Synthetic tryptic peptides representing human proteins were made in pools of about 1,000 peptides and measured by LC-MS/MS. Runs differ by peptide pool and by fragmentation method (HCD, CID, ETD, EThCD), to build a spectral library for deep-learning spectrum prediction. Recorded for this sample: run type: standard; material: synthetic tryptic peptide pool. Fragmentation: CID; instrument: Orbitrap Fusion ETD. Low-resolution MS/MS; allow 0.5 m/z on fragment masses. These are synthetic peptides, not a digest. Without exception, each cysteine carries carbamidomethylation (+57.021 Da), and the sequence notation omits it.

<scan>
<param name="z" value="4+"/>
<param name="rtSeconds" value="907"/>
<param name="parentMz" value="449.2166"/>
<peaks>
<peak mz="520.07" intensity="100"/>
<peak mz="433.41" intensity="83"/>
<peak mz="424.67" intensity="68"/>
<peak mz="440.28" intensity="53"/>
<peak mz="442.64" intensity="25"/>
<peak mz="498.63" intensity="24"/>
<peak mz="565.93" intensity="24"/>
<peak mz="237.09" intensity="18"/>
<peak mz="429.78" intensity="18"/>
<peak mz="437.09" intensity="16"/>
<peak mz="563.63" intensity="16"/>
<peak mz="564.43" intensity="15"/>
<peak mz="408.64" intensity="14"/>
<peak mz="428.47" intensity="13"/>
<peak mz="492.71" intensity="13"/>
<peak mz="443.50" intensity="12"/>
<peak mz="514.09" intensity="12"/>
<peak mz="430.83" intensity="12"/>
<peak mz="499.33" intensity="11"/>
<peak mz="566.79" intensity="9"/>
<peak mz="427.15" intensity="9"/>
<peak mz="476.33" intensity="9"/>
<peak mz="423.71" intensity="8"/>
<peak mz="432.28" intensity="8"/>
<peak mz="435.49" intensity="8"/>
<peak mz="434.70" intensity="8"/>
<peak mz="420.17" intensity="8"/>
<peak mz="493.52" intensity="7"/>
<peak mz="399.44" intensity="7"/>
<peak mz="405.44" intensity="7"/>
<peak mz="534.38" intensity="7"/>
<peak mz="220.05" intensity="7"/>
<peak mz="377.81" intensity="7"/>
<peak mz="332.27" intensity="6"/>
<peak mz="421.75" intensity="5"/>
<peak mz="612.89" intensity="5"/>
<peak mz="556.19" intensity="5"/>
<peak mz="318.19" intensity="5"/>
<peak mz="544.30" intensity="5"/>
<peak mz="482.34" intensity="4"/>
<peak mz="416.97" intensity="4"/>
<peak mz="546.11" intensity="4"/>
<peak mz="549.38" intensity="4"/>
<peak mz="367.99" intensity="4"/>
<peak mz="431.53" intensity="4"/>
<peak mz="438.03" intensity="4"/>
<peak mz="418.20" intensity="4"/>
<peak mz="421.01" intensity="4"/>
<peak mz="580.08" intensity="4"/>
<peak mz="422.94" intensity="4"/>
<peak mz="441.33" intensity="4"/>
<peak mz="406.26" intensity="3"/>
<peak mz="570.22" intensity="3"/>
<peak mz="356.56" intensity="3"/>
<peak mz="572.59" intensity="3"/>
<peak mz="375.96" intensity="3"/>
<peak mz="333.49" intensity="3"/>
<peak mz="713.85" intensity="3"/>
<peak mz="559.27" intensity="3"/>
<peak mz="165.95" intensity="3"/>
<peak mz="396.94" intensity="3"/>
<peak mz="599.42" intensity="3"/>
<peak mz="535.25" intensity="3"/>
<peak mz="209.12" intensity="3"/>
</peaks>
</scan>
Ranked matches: {"VHMGTHM(ox)WNNAPARR": "good"}
Mods: oxidation on M7 | Share of listed intensity explained: 25% | Bond coverage: 7 of 14 | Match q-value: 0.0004 | Measured neutral mass: 1792.837 Da | Residues whose order the peaks leave open: V1-H2, G4-T5, H6-M7, P12-R15
Annotated peaks: 499.33 -> y4, 570.22 -> y5, 492.71 -> y8^2+, 423.71 -> y10^3+, 713.85 -> y12^2+, 476.33 -> y12^3+, 520.07 -> y13^3+, 237.09 -> b2, 498.63 -> b8^2+, 209.12 -> a2